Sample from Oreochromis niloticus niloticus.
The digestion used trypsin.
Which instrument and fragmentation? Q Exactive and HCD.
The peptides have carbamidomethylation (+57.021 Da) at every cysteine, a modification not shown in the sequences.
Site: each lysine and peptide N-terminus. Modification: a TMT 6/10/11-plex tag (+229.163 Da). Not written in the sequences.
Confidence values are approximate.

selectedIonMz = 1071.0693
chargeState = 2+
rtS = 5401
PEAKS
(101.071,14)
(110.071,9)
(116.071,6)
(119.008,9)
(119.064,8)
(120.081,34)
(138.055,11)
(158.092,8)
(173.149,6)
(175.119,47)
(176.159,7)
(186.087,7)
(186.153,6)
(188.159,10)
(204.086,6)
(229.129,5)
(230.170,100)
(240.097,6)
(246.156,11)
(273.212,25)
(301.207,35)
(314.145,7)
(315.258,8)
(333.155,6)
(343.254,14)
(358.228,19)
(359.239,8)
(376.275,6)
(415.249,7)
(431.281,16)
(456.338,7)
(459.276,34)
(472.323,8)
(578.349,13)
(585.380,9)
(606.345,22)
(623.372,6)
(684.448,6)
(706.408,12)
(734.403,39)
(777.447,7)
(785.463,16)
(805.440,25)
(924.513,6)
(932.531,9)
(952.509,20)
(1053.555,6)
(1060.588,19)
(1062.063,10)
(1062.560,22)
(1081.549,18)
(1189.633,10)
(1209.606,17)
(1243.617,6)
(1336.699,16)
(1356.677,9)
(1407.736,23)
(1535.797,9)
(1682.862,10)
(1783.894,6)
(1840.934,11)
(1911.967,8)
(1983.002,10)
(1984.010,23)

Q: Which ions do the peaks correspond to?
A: y1 +R 175.119; y2 +A 246.156; y3 +L 359.239; y4 +L 472.323; y7 +GQQ 785.463; y8 +F 932.531; y9 +Q 1060.588; y10 +E 1189.633; y11 +F 1336.699; y12 +A 1407.736; y13 +Q 1535.797; y14 +F 1682.862; y16 +GT 1840.934; b1 +A 301.207; b2 +G 358.228; b3 +T 459.276; b4 +F 606.345; b5 +Q 734.403; b6 +A 805.440; b7 +F 952.509; b8 +E 1081.549; b9 +Q 1209.606; b10 +F 1356.677; y1-NH3 158.092; y2-NH3 229.129; a1 273.212; a3 431.281; a4 578.349; a5 706.408; a6 777.447; a7 924.513; a8 1053.555; precursor-H2O++ 1062.063; precursor-NH3++ 1062.560; int GQ 186.087; int GQQ 314.145; int QFG 333.155; imm Q 101.071; imm F 120.081; whole tag 230.170

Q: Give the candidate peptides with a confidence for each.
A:
1. AGTFQAFEQFGQQLLAR [secure, 99%]

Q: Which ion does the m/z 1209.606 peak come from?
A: Assignment for m/z 1209.606: b9, i.e. the first 9 residues (AGTFQAFEQ), charge 1+.

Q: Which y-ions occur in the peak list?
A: y1, y2, y3, y4, y7, y8, y9, y10, y11, y12, y13, y14 and y16.

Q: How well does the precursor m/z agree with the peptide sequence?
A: The theoretical m/z is 1071.0707, which gives an error of -1.3 ppm.

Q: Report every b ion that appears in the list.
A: b1, b2, b3, b4, b5, b6, b7, b8, b9 and b10.